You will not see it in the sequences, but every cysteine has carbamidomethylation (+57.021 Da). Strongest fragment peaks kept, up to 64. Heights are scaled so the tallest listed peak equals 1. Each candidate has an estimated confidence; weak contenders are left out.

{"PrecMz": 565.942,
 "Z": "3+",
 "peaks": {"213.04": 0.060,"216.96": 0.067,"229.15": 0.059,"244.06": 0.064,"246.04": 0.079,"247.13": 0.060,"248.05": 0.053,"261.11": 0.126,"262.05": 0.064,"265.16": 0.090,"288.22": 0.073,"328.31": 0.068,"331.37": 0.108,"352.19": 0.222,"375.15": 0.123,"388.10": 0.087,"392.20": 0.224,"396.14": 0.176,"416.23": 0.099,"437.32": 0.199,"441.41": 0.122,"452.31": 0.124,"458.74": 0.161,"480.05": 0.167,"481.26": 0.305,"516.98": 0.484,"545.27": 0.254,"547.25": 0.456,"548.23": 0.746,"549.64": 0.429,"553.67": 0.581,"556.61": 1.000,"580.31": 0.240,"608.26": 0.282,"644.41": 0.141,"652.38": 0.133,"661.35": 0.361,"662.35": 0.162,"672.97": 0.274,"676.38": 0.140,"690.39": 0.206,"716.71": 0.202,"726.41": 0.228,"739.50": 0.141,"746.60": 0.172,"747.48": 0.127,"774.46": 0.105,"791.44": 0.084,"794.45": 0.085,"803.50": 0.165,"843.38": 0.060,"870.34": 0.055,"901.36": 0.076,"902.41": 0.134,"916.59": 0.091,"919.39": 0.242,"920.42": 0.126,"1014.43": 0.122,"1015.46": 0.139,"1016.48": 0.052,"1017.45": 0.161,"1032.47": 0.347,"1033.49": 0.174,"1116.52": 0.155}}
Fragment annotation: 549.64 is b11-H2O²⁺ | 661.35 is y12²⁺ | 481.26 is y4 | 608.26 is b12²⁺ | 672.97 is b13²⁺ | 580.31 is y5 | 352.19 is y3 | 1017.45 is b10 | 1116.52 is b11 | 676.38 is b7 | 902.41 is b9 | 375.15 is b4 | 794.45 is y7 | 246.04 is a3
Proposed sequence: SDATADDLIDVVEGNR[Label:13C(6)] (confidence 99%)
PTMs: a heavy SILAC label on R16
Elemental formula: C62[13C]6H112N20O30
Monoisotopic mass: 1694.8055 Da
Backbone bonds with an ion: 7 of 15
Residues whose order the peaks leave open: S1-T4, A5-D7, G14-R16

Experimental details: Sample origin: Homo sapiens. Affinity purification of GFP-tagged H/ACA RNP proteins (NAF1, NHP2, GAR1) from inducible HEK293 cells with SILAC labelling against control cells without the tagged protein. The aim is to map the interactome and the assembly intermediates of box H/ACA RNPs. Recorded for this sample: strain: Flp-In T-REx 293; material: cells; time: 3 h induction. Digest: trypsin. MS instrument: LTQ Orbitrap Elite. Fragment tolerance: 0.5 m/z.